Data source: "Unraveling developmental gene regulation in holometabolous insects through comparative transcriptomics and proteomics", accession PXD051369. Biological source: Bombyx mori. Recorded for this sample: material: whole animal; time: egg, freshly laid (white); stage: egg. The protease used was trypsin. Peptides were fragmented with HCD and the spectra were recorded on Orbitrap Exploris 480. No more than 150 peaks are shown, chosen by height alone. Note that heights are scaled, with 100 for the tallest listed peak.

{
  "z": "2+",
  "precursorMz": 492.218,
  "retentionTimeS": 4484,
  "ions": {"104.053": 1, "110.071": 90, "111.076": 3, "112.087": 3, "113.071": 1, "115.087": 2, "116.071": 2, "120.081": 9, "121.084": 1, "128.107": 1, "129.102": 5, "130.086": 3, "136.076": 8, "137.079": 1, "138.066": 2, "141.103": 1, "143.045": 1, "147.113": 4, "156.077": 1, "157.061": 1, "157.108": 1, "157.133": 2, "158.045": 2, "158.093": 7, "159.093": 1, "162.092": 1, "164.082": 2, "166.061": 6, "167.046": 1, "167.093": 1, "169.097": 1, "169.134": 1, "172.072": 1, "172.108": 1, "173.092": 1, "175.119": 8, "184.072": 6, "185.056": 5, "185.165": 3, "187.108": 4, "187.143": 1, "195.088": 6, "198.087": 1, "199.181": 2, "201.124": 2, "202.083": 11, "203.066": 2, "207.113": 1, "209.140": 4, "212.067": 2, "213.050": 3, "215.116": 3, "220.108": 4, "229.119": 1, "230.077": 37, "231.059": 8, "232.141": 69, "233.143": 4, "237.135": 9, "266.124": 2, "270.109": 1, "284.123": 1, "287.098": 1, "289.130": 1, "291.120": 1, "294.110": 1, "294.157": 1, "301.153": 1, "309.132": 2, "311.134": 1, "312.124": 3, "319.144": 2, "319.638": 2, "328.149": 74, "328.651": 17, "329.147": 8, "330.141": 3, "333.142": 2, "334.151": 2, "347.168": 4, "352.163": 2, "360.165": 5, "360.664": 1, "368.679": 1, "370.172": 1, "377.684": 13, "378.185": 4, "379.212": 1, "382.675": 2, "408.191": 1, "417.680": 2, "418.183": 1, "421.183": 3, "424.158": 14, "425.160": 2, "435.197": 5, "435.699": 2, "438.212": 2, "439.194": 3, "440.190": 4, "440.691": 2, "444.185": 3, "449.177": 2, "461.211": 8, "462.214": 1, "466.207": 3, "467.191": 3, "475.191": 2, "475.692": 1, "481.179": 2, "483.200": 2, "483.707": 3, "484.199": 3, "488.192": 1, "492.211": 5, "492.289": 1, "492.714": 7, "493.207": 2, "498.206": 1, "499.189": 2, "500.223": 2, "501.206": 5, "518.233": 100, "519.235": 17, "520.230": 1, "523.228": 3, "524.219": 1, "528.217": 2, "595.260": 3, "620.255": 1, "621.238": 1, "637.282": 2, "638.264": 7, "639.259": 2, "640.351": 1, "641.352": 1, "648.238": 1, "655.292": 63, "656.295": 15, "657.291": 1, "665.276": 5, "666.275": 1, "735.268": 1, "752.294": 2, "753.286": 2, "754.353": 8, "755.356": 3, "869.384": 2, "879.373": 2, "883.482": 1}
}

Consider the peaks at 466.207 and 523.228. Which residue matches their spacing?
It works out to 57.021, which fits glycine (G) (residue mass 57.021).

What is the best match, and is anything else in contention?
NDVHGNDGR
How sure: high

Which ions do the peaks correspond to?
m/z 110.071: immonium H
m/z 111.076: immonium H M+1
m/z 112.087: immonium R-NH3
m/z 157.108: y1-H2O
m/z 158.093: y1-NH3
m/z 167.093: int HG-CO
m/z 172.072: int GN
m/z 175.119: y1
m/z 195.088: int HG
m/z 202.083: a2
m/z 209.140: int VH-CO
m/z 212.067: b2-H2O
m/z 213.050: b2-NH3
m/z 215.116: y2-NH3
m/z 230.077: b2
m/z 232.141: y2
m/z 233.143: y2 M+1
m/z 237.135: int VH
m/z 287.098: int GND
m/z 294.157: int VHG
m/z 301.153: a3
m/z 309.132: int HGN
m/z 311.134: b3-H2O
m/z 319.638: y6-NH3++
m/z 328.149: y6++
m/z 328.651: y6++ M+1
m/z 329.147: b3
m/z 330.141: y3-NH3
m/z 347.168: y3
m/z 352.163: int DVH
m/z 368.679: y7-H2O++
m/z 377.684: y7++
m/z 378.185: y7++ M+1
m/z 424.158: int HGND
m/z 425.160: int HGND M+1
m/z 435.197: y8++
m/z 435.699: y8++ M+1
m/z 438.212: a4
m/z 444.185: y4-NH3
m/z 449.177: b4-NH3
m/z 461.211: y4
m/z 462.214: y4 M+1
m/z 466.207: b4
m/z 483.707: p-NH3++
m/z 500.223: y5-H2O
m/z 501.206: y5-NH3
m/z 518.233: y5
m/z 519.235: y5 M+1
m/z 523.228: b5
m/z 637.282: y6-H2O
m/z 638.264: y6-NH3
m/z 655.292: y6
m/z 656.295: y6 M+1
m/z 735.268: b7-NH3
m/z 752.294: b7
m/z 754.353: y7
m/z 755.356: y7 M+1
m/z 869.384: y8

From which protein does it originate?
30K protein 2 (101735447, E5EVW2), residues 122 to 130; number of other genes with the same peptide: 1.